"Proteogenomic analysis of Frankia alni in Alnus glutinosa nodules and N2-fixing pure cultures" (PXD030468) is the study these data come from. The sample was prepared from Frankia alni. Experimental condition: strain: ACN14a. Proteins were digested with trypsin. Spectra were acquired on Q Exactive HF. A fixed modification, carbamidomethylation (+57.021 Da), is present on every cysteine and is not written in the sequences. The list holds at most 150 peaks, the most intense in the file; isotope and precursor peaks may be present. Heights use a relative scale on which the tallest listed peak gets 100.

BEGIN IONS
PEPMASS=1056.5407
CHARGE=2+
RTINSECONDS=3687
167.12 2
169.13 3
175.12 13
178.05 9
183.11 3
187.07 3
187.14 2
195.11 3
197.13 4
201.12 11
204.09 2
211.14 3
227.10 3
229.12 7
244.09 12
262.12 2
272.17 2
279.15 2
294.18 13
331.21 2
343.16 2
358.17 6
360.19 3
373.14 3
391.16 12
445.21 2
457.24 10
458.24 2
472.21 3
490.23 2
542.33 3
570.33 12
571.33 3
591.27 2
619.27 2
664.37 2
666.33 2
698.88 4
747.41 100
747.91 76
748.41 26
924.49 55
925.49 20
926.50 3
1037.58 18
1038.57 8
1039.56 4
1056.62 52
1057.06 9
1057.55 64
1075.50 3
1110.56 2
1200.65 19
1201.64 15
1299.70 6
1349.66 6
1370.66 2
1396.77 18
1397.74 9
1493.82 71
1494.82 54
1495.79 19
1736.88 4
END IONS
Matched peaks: 175.12 y1; 331.21 y3; 664.37 y6; 924.49 y8; 1037.58 y9; 1200.65 y10; 1299.70 y11; 1396.77 y12; 698.88 y12++; 1493.82 y13; 747.41 y13++; 1736.88 y16; 229.12 b2; 490.23 b5; 619.27 b6; 1075.50 b10; 358.17 b3-H2O; 472.21 b5-H2O; 201.12 a2; 591.27 a6; 169.13 internal-PV-CO; 187.07 internal-GE; 195.11 internal-PP; 197.13 internal-PV; 211.14 internal-LP; 227.10 internal-EP; 244.09 internal-GGE; 262.12 internal-FGG; 294.18 internal-PPV; 360.19 internal-PVY; 391.16 internal-FGGE; 457.24 internal-PPVY; 570.33 internal-PPVYL; 571.33 internal-PPVYL isotope; 747.91 y13++ isotope; 748.41 y13++ 2nd isotope; 925.49 y8 isotope; 926.50 y8 2nd isotope; 1201.64 y10 isotope; 1494.82 y13 isotope
Proposed sequence: EVFGGEPPVYLPYSFVGVR
Match confidence: almost certain
Mods: none
Theoretical neutral mass: 2111.0728 Da
Error: -2.8 ppm
Share of listed intensity explained: 75%
Bond coverage: 12 of 18
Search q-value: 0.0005
Protein's organism: Frankia alni
Observed mass: 2111.067 Da
Stretches of unproven order: E1-V2, P12-Y13, S14-V16, G17-V18